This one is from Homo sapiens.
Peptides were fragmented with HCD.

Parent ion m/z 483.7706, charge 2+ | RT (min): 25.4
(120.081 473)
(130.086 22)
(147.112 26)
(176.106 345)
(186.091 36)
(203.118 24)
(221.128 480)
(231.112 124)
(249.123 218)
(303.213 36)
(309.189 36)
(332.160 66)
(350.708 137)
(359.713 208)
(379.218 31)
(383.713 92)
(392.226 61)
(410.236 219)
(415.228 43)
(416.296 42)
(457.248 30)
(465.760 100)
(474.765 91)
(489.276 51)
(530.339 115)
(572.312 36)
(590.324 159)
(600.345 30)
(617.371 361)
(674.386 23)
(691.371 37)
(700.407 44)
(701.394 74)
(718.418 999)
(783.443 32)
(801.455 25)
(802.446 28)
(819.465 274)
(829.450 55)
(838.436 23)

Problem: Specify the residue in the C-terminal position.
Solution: K, lysine.

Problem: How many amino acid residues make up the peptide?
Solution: A total of 8 residues.

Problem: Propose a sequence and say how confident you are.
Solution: FTTSNIRK (prob. 0.99)

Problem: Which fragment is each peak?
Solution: 718.418 = y6 | 221.128 = a2 | 120.081 = imm(F) | 617.371 = y5 | 819.465 = y7 | 410.236 = y7^2+ | 249.123 = b2 | 359.713 = y6^2+ | 350.708 = y6-H2O^2+ | 231.112 = b2-H2O | 530.339 = y4 | 474.765 = prec-H2O^2+ | 701.394 = y6-NH3 | 332.160 = b3-H2O | 700.407 = y6-H2O | 416.296 = y3 | 303.213 = y2 | 309.189 = y5^2+ | 600.345 = y5-NH3 | 802.446 = y7-NH3 | 147.112 = y1 | 801.455 = y7-H2O | 130.086 = y1-NH3

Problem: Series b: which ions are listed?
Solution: b2.

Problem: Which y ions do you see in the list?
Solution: y1, y2, y3, y4, y5, y6 and y7.